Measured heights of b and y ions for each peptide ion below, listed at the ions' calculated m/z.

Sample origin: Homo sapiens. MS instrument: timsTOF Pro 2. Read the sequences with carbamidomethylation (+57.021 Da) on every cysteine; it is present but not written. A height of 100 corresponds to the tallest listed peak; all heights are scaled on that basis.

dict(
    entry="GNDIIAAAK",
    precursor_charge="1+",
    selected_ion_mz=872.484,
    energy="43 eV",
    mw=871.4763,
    mz_values=np.array([655.341, 586.392, 360.224, 726.378, 473.308, 287.099, 289.187, 513.267, 400.183]),
    intensity_values=np.array([100, 71, 67, 49, 46, 45, 41, 28, 21]),
    ion=["b7", "y6", "y4", "b8", "y5", "b3", "y3", "b5", "b4"]
)

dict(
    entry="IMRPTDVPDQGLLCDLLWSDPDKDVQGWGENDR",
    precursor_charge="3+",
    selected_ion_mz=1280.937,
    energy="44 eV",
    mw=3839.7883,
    mz_values=np.array([1163.564, 404.189, 714.360, 758.345, 1025.508, 813.429, 590.253, 961.412, 833.354, 859.374]),
    intensity_values=np.array([100, 87, 77, 76, 74, 58, 54, 49, 47, 24]),
    ion=["b20++", "y3", "b6", "y13++", "b9", "b7", "y5", "y8", "y7", "y15++"]
)

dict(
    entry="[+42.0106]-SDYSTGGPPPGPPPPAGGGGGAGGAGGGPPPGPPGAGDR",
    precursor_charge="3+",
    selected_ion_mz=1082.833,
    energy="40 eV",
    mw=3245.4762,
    mz_values=np.array([1420.179, 594.791, 537.770, 1095.028, 865.404, 408.140, 669.331, 1269.118, 509.259, 1220.591, 1252.548, 710.263, 1058.443, 1155.495, 460.733]),
    intensity_values=np.array([100, 91, 89, 80, 78, 72, 71, 71, 70, 65, 63, 50, 39, 26, 7]),
    ion=["y36++", "y14++", "y12++", "y28++", "y23++", "b3", "y7", "y32++", "y11++", "y31++", "b13", "b7", "b11", "b12", "y10++"]
)

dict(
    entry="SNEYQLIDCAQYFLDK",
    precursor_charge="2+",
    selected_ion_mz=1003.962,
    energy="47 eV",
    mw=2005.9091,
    mz_values=np.array([735.331, 622.247, 522.292, 1159.509, 494.188, 331.125, 848.415, 1513.736, 375.224, 813.414, 884.451, 1044.482, 685.356, 1485.631, 963.442, 1272.593, 262.140, 1385.677, 1676.799, 1194.510, 1322.568]),
    intensity_values=np.array([100, 74, 63, 55, 41, 40, 36, 35, 30, 29, 29, 28, 26, 24, 23, 17, 15, 15, 13, 12, 5]),
    ion=["b6", "b5", "y4", "y9", "b4", "b3", "b7", "y12", "y3", "y6", "y7", "y8", "y5", "b12", "b8", "y10", "y2", "y11", "y13", "b10", "b11"]
)

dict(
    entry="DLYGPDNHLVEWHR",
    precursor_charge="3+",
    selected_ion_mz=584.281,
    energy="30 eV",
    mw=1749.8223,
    mz_values=np.array([761.863, 545.781, 603.294, 627.300, 627.293, 788.863, 680.331, 449.203, 498.257, 651.821, 976.511, 726.368, 839.452, 1025.469]),
    intensity_values=np.array([100, 67, 63, 55, 54, 49, 44, 39, 36, 33, 32, 21, 4, 3]),
    ion=["y12++", "y8++", "y9++", "y4", "b11++", "b13++", "y11++", "b4", "y3", "y10++", "y7", "y5", "y6", "b9"]
)

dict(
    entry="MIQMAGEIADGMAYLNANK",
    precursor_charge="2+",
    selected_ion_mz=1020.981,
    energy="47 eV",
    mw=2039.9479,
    mz_values=np.array([1167.546, 575.268, 373.190, 945.453, 446.236, 981.482, 632.289, 874.416, 924.461]),
    intensity_values=np.array([100, 74, 73, 69, 61, 60, 36, 32, 8]),
    ion=["y11", "b5", "b3", "b9", "y4", "y9", "b6", "b8", "y8"]
)

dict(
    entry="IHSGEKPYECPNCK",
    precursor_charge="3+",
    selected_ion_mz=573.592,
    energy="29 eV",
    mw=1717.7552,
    mz_values=np.array([601.269, 691.297, 534.218, 598.265, 734.813, 1067.428, 251.150, 807.312, 421.186, 970.376, 518.239, 652.341, 678.270, 521.254, 912.457, 524.246]),
    intensity_values=np.array([100, 99, 98, 89, 88, 83, 80, 80, 75, 72, 71, 61, 56, 50, 45, 40]),
    ion=["b10++", "y11++", "y8++", "y9++", "y12++", "y8", "b2", "y6", "y3", "y7", "y4", "b6", "y5", "b9++", "b8", "b5"]
)

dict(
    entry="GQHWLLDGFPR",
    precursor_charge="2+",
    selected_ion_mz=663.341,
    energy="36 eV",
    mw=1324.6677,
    mz_values=np.array([817.457, 272.172, 323.146, 476.262, 1140.595, 704.373, 1003.536, 622.310]),
    intensity_values=np.array([100, 92, 88, 74, 66, 61, 51, 39]),
    ion=["y7", "y2", "b3", "y4", "y9", "y6", "y8", "b5"]
)

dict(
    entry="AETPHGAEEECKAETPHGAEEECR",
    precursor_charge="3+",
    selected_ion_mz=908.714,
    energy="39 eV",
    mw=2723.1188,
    mz_values=np.array([1211.463, 757.339, 1195.495, 793.315, 1185.495, 464.192, 850.336, 1084.448, 987.395]),
    intensity_values=np.array([100, 87, 81, 67, 53, 53, 52, 33, 8]),
    ion=["b11", "y13++", "b22++", "y6", "y10", "y3", "y7", "y9", "y8"]
)

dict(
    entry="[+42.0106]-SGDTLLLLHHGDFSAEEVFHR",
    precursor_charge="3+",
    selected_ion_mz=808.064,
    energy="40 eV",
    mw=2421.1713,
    mz_values=np.array([953.982, 784.355, 558.315, 459.246, 647.297, 816.400, 651.328, 561.272, 1121.537, 1430.645, 897.440, 887.437, 687.357, 803.897, 715.826, 1061.047, 768.378, 516.230, 1236.564, 932.939, 1567.704, 1010.524, 840.898, 1118.561, 992.541, 1124.537, 312.178, 868.418, 1147.072, 974.469, 403.146, 1293.586, 629.314]),
    intensity_values=np.array([100, 88, 78, 61, 61, 59, 58, 57, 55, 52, 51, 46, 42, 42, 41, 39, 39, 38, 37, 36, 35, 35, 32, 32, 31, 24, 21, 21, 21, 21, 20, 13, 9]),
    ion=["y16++", "y13++", "y4", "y3", "y11++", "y6", "b12++", "y9++", "y9", "y12", "y15++", "y7", "y5", "b15++", "y12++", "y18++", "b14++", "b5", "y10", "b17++", "y13", "y17++", "y14++", "y19++", "b9", "b20++", "y2", "b16++", "y20++", "y8", "b4", "y11", "b6"]
)

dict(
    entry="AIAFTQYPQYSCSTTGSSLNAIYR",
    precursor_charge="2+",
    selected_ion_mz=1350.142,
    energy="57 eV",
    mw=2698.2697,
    mz_values=np.array([795.404, 980.516, 1183.578, 636.346, 1516.706, 749.430, 892.456, 632.340, 1430.641, 504.282, 1429.674]),
    intensity_values=np.array([100, 65, 43, 41, 39, 36, 30, 27, 25, 20, 19]),
    ion=["b7", "y9", "b10", "y5", "y14", "y6", "b8", "b6", "b12", "b5", "y13"]
)